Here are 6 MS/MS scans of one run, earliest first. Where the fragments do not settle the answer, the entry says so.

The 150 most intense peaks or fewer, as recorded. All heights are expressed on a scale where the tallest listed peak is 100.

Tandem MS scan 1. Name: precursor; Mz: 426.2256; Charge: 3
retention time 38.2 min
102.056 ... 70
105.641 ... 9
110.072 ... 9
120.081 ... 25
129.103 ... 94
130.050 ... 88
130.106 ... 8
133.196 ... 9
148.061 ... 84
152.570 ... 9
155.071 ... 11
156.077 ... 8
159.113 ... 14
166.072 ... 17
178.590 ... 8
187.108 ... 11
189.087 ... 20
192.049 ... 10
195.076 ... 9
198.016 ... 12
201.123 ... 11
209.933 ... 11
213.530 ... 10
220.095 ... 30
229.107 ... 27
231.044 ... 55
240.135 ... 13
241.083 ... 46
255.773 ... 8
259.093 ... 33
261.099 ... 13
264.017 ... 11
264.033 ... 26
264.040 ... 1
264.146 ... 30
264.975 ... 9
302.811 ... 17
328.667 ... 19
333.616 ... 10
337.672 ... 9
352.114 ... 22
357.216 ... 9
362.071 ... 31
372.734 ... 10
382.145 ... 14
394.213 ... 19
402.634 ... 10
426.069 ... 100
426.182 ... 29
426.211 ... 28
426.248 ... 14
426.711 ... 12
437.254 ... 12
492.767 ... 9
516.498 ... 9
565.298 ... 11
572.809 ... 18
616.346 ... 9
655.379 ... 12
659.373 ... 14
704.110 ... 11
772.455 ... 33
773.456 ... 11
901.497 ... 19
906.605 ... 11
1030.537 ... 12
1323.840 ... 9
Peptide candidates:
* EEEELIDIVGK selected as M+3	25%
Annotated peaks: a1 (102.056), y1-H2O (129.103), y1-H2O iso1 (130.106), y2-NH3 (187.108), b2-H2O (241.083), b2 (259.093), y10++ (572.809)

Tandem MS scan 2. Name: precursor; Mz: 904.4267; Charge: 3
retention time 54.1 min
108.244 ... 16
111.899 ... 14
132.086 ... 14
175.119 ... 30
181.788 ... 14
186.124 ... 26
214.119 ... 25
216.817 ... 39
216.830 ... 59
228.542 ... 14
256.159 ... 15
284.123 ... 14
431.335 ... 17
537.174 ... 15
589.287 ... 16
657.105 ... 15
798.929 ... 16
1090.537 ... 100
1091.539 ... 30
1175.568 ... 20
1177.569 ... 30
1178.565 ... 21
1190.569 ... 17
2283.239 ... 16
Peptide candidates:
* NVPEHETPTVATEESPATTTEVTDR	60%
Annotated peaks: y1 (175.119), a2 (186.124), b2 (214.119), y11++ (589.287), y10 (1090.537), y10 iso1 (1091.539), b11 (1175.568), y11 (1177.569), y11 iso1 (1178.565)

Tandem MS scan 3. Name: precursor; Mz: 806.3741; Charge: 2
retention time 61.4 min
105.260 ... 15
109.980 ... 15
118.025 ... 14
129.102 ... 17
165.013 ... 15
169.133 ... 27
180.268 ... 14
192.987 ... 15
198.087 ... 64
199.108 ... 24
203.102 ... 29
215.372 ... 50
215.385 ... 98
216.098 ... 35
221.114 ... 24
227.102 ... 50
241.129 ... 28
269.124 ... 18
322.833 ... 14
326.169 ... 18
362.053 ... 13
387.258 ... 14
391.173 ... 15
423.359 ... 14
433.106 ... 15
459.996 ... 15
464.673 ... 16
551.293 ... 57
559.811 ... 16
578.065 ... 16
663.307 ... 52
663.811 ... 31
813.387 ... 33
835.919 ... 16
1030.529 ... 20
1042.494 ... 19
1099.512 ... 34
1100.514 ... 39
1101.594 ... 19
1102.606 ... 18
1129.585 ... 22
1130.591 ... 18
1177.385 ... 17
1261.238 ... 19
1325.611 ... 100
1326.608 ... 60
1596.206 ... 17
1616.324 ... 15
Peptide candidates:
* AGSAPEGTQFDTRQF	90%
Calculated mass: 1610.7325 Da
Error: +0.7 ppm
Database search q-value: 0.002
Specificity: one end was not made by the enzyme
Residues the ladder does not order: A1-S3, P5-E6, T8-Q9, F10-D11, T12-F15
Annotated peaks: b3-H2O (198.087), b3 (216.098), b4-H2O (269.124), y4 (551.293), y11++ (663.307), y11++ iso1 (663.811), y6 (813.387), y8 (1042.494), y9 (1099.512), y9 iso1 (1100.514), y11 (1325.611), y11 iso1 (1326.608)

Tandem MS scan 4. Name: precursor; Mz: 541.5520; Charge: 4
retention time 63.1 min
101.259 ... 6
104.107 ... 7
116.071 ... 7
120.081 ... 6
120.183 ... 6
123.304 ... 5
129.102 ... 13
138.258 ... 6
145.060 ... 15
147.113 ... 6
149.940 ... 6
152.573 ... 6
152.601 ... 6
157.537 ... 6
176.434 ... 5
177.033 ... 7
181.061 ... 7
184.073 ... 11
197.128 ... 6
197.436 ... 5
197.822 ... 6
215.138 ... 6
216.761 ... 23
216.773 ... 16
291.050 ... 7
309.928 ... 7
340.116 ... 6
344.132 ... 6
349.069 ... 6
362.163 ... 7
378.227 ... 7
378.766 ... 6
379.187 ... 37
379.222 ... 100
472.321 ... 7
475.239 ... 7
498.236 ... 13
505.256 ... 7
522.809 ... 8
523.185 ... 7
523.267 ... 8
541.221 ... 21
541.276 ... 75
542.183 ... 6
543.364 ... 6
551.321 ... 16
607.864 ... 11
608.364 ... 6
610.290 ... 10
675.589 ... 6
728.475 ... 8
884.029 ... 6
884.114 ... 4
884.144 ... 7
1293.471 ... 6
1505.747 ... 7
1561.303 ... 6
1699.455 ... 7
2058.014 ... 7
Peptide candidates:
* GSTHQVPIEIGSTQGKALAIR	90%
Calculated mass: 2162.1808 Da
Error: -0.9 ppm
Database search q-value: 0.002
Specificity: one end was not made by the enzyme
Residues the ladder does not order: G1-S2, T3-V6, P7-E9, S12-Q14, G15-K16, L18-R21
Annotated peaks: b2 (145.060), y4 (472.321), b9++ (475.239), y10++ (522.809), b10-NH3++ (523.267), y5 (543.364), y11++ (551.321), y12++ (607.864), y12++ iso1 (608.364), b6 (610.290), y7 (728.475)

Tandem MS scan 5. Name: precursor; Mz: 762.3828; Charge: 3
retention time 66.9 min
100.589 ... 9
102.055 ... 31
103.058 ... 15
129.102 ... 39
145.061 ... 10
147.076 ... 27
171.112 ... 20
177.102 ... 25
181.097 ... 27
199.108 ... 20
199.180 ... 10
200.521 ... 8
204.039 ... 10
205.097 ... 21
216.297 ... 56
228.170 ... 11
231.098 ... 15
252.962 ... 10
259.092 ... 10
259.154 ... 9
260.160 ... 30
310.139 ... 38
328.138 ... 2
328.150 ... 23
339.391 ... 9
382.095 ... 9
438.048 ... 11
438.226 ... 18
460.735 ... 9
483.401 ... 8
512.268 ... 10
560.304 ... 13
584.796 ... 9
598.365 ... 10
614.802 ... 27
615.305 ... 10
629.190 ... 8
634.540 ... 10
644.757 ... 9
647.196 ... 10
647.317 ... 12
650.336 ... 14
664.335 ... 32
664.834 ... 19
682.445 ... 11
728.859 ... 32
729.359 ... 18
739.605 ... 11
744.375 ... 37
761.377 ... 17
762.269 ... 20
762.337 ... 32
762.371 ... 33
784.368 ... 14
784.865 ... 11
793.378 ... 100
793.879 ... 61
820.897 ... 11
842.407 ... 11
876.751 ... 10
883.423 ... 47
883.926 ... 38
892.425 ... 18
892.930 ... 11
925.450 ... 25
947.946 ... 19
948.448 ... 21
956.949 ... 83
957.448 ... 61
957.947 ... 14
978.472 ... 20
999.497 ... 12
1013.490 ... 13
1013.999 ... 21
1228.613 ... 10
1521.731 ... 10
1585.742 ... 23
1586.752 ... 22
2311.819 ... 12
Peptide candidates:
* VKVDRPADEM[Oxidation]AVEEPTEIIGA	98%
Calculated mass: 2284.1257 Da
Error: +0.4 ppm
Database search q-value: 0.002
Specificity: one end was not made by the enzyme
Residues the ladder does not order: V3-R5, P6-A11, P15-T16, G20-A21
Annotated peaks: imm. E (102.055), y2 (147.076), int. AV (171.112), int. PT-H2O (181.097), int. PT (199.108), b2 (228.170), int. TE (231.098), int. EE (259.092), y3 (260.160), int. EPT-H2O (310.139), int. EPT (328.150), b5 (598.365), b11++ (614.802), b11++ iso1 (615.305), b12++ (664.335), b12++ iso1 (664.834), b13++ (728.859), y20+++ (729.359), b14-H2O++ (784.368), b14-H2O++ iso1 (784.865), b14++ (793.378), b14++ iso1 (793.879), b16-H2O++ (883.423), b16-H2O++ iso1 (883.926), b16++ (892.425), b16++ iso1 (892.930), b17-H2O++ (947.946), b17-H2O++ iso1 (948.448), b17++ (956.949), b17++ iso1 (957.448), b17++ iso2 (957.947), b18++ (1013.490), b18++ iso1 (1013.999), b14 (1585.742), b14 iso1 (1586.752)

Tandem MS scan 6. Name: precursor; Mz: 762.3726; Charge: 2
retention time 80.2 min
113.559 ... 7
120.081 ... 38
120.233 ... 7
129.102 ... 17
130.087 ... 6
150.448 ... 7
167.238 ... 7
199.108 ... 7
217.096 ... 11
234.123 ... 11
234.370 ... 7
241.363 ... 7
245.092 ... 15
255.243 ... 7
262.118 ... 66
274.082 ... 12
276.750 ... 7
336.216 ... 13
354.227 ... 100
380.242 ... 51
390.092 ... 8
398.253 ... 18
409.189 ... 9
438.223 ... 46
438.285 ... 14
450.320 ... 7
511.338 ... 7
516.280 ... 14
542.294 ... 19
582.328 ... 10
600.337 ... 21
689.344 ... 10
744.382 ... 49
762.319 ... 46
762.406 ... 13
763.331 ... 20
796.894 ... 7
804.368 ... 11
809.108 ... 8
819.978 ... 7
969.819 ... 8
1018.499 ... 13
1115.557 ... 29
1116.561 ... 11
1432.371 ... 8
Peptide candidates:
* FNFPTIDKLDGQE	90%
Calculated mass: 1522.7304 Da
Error: +0.2 ppm
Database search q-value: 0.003
Source protein: Ribulose bisphosphate carboxylase large chain (rbcL, O03042)
Specificity: one end was not made by the enzyme
Residues the ladder does not order: F1-N2, T5-I6, K8-E13
Annotated peaks: imm. F (120.081), a2 (234.123), b2-NH3 (245.092), b2 (262.118), b3 (409.189), y6 (689.344), y7 (804.368), y9 (1018.499), y10 (1115.557), y10 iso1 (1116.561)

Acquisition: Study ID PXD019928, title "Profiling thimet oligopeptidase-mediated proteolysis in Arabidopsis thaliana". Material from Arabidopsis thaliana was analysed. Sample conditions: strain: Col-0; material: leaf (rosette); time: 6 weeks; extract: TCA/acetone extract, SCX peptide enrichment. Proteins were digested with trypsin. Instrument: Q Exactive HF-X.